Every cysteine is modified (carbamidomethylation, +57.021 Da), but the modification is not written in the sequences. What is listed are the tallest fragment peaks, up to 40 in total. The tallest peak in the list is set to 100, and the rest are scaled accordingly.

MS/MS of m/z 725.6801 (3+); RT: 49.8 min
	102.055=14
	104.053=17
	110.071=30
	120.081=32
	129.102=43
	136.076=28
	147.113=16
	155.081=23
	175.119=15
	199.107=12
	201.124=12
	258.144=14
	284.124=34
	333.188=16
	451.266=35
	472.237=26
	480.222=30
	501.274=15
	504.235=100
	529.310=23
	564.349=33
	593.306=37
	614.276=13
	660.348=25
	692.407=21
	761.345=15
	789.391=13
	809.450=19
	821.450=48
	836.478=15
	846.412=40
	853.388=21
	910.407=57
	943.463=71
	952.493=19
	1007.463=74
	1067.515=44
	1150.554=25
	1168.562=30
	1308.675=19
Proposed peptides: {"ISIHIQEMDTPGEMLM(ox)TGR": 0.99}
Formula: C90H151N25O31S3
Error: +0.7 ppm
Cleavages seen: 14 of 18
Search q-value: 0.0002
Protein: Myosin light chain kinase 3 (MYLK3, Q32MK0)
Position in protein: 335-353
Taxon: Homo sapiens
Measured neutral mass: 2174.018 Da
Identified fragments:
	102.055=14 [imm(E)]
	104.053=17 [imm(M)]
	110.071=30 [imm(H)]
	120.081=32 [n/a]
	129.102=43 [n/a]
	136.076=28 [n/a]
	147.113=16 [n/a]
	155.081=23 [internal-PG]
	175.119=15 [y1+]
	199.107=12 [internal-TP]
	201.124=12 [b2+]
	258.144=14 [n/a]
	284.124=34 [internal-PGE]
	333.188=16 [y3+]
	451.266=35 [b4+]
	472.237=26 [y9-CH4SO++]
	480.222=30 [y4+]
	501.274=15 [n/a]
	504.235=100 [y9++]
	529.310=23 [y5-CH4SO+]
	564.349=33 [b5+]
	593.306=37 [y5+]
	614.276=13 [n/a]
	660.348=25 [y6-CH4SO+]
	692.407=21 [b6+]
	761.345=15 [n/a]
	789.391=13 [y7-CH4SO+]
	809.450=19 [n/a]
	821.450=48 [b7+]
	836.478=15 [n/a]
	846.412=40 [y8-CH4SO+]
	853.388=21 [y7+]
	910.407=57 [y8+]
	943.463=71 [y9-CH4SO+]
	952.493=19 [b8+]
	1007.463=74 [y9+]
	1067.515=44 [b9+]
	1150.554=25 [b10-H2O+]
	1168.562=30 [b10+]
	1308.675=19 [n/a]

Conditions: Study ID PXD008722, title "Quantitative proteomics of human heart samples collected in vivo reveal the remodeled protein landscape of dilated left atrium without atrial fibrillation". This one is from Homo sapiens. Conditions of this sample: material: right atrium biopsy; clinical group: mitral valve regurgitation; fraction: 9. Peptides were generated by digestion with trypsin. MS2 spectra: HCD, acquired on Q Exactive.